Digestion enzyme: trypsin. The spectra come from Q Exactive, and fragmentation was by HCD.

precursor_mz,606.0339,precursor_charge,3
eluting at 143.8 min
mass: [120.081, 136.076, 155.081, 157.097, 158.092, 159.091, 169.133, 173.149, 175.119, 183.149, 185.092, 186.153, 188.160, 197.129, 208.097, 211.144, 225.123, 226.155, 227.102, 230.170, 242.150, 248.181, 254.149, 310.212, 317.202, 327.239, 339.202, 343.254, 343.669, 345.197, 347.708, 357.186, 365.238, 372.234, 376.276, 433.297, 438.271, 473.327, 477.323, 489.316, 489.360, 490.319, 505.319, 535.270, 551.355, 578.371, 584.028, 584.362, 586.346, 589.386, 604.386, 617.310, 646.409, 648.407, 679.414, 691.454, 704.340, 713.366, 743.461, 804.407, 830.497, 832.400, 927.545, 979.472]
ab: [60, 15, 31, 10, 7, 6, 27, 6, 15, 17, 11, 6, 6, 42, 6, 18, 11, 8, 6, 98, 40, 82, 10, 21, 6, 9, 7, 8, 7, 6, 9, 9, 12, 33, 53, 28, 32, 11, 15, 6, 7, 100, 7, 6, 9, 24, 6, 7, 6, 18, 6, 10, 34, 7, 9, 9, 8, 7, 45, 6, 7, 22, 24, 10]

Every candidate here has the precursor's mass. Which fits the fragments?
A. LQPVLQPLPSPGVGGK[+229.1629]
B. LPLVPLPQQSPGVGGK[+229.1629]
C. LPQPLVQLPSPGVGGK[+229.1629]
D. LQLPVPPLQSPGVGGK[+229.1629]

Option A. Ion types: b and y; matched: 14 for A, 9 for B, 12 for C and 11 for D.

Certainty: 0.99
Assigned peaks:
  225.123 b2-NH3
  230.170 intact tag
  242.150 b2
  254.149 internal PGV
  310.212 internal PVL
  339.202 b3
  372.234 y6(2+)
  376.276 y1
  433.297 y2
  438.271 b4
  490.319 y3
  551.355 b5
  589.386 y4
  646.409 y5
  648.407 internal PVLQPL
  679.414 b6
  743.461 y6
  830.497 y7
  927.545 y8